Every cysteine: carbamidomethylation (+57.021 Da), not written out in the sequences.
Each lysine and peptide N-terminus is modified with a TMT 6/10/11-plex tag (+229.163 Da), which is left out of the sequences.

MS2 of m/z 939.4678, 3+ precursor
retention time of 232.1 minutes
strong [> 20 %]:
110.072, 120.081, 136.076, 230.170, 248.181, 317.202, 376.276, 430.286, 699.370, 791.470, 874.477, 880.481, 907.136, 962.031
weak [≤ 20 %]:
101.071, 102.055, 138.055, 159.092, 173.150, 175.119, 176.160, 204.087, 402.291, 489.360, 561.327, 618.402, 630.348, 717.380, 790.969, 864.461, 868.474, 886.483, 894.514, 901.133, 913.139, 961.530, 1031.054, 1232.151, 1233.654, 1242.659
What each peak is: 376.276: y1 +K, 489.360: y2 +L, 618.402: y3 +E, 894.514: y5 +FE, 790.969: y9(2+), 961.530: y12(2+) +PED, 317.202: b1 +S, 430.286: b2 +L, 561.327: b3 +M, 630.348: b4-H3PO4, 402.291: a2, 102.055: imm. E, 120.081: imm. F, 230.170: intact tag, 791.470: y9(2+) 13C
Interpretation: SLMS[Phospho]S[Phospho]PEDLTKDFEELK (confidence 90%); else SLMSS[Phospho]PEDLT[Phospho]KDFEELK (confidence 5%)
Localization is not certain.
Mods: phosphorylation on S4 and phosphorylation on S5
Monoisotopic mass: 2815.3612 Da
Mass error: +7.2 ppm
Matched intensity: 40%
Backbone bonds with an ion: 9 of 16
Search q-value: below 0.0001
From protein: Microtubule-associated protein 1B (Map1b, P14873)
Taxon: Mus musculus
Stretches of unproven order: P6-D8, L9-D12, F13-E14

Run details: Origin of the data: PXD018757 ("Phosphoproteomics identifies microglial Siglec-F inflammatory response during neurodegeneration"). The sample analysed here came from Mus musculus. Sample conditions: method: TMT labelled, phosphopeptide enrichment, LC-MS/MS. The proteins had been digested by trypsin. These are HCD spectra.